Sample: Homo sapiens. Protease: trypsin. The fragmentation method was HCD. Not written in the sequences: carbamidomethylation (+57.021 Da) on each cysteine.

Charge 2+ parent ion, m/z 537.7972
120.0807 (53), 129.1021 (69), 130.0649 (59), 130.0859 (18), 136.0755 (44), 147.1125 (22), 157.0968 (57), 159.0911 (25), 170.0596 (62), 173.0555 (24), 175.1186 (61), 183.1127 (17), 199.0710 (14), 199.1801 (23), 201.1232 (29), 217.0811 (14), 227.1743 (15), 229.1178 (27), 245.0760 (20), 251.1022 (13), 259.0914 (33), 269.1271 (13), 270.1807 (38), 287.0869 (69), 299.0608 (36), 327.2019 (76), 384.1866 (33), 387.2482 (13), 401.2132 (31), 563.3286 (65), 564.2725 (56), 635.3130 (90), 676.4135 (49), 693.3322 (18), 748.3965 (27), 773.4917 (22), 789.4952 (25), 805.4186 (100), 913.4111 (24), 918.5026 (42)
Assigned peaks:
* 175.1186 = y1 +R
* 401.2132 = y3 +PE
* 564.2725 = y4 +Y
* 635.3130 = y5 +A
* 748.3965 = y6 +L
* 805.4186 = y7 +G
* 918.5026 = y8 +L
* 157.0968 = b1 +(carb)-L
* 270.1807 = b2 +L
* 327.2019 = b3 +G
* 384.1866 = y3-NH3
* 129.1021 = a1
* 136.0755 = imm(Y)
Proposed sequence: (carb)-LLGLAYPER (prob. 0.99)
Mods: carbamylation on the N-terminus
Matched intensity: 47%
Cleavages seen: 7 of 8
Protein match: ATP-binding cassette sub-family B member 10, mitochondrial (ABCB10, Q9NRK6)
Residues: 160-168
Protein's organism: Homo sapiens
Neutral mass: 1073.580 Da